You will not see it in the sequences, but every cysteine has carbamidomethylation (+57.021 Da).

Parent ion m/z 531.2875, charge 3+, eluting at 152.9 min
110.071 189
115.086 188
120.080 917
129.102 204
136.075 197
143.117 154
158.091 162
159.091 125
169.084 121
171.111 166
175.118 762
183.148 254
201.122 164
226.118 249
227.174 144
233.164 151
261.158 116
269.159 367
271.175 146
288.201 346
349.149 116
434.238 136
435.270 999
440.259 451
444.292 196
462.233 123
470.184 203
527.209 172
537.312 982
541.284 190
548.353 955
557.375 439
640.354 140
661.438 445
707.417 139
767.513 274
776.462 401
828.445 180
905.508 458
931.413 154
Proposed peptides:
1. IGSFGPQEDLLFLR | 99%
Modified residues: none | Molecular formula: C74H114N18O21 | Calculated mass: 1590.8406 Da | Precursor error: +0.0 ppm | Bonds covered: 9 of 13 | Order not fixed by the main ion series: I1-G2, S3-G5, P6-Q7
Peak labels: y(1) +R (175.12) | y(2) +L (288.20) | y(3) +F (435.27) | y(4) +L (548.35) | y(5) +L (661.44) | y(6) +D (776.46) | y(7) +E (905.51) | b(2) +IG (171.11) | b(5) +SFG (462.23) | b(9) (931.41) | y(1)-NH3 (158.09) | y(2)-NH3 (271.18) | a(2) (143.12) | a(5) (434.24) | int PQ (226.12) | int LL (227.17) | int LF-CO (233.16) | int LF (261.16) | int GSFG (349.15) | int PQED (470.18) | imm(F) (120.08)

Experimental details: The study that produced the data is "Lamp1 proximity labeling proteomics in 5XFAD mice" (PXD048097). The sample is from Mus musculus. Recorded for this sample: treatment: proximity labeling with Lamp1 bait. Digestion protease: trypsin. Fragmentation: HCD; instrument: Q Exactive.